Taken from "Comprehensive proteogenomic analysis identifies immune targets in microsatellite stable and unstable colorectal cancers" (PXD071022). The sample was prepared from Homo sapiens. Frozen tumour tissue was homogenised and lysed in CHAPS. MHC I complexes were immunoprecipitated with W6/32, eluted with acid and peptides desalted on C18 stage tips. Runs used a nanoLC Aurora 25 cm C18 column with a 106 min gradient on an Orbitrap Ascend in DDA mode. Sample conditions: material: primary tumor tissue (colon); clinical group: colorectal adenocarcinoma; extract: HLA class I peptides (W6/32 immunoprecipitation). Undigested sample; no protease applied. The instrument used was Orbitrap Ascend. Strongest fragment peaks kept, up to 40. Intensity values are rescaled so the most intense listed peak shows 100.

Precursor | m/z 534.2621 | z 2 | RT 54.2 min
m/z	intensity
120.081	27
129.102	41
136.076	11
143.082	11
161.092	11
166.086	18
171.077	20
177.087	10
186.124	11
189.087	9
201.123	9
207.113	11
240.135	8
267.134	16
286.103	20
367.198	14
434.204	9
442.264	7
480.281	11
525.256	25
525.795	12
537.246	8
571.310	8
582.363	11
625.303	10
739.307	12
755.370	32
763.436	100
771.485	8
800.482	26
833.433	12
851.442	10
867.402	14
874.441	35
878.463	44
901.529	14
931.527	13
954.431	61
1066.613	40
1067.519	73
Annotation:
immonium F 120.081
y1 166.086
b2 201.123
y7^2 434.204
precursor-H2O^2 525.256
y4 537.246
y6 739.307
b7 755.370
y7 867.402
y8 954.431
precursor 1067.519
Proposed sequence: LSKSDHSFF
Estimated confidence: confident, 99%
PTMs: none; Chemical formula: C49H70N12O15; Explained intensity: 34%; Bonds covered: 6 of 8; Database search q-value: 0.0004
Likely co-fragmented peptide: STDPSVLGKY, charge 2, m/z 533.78; its peaks: b2 189.087, y3 367.198, y4 480.281, y7 763.436, y8 878.463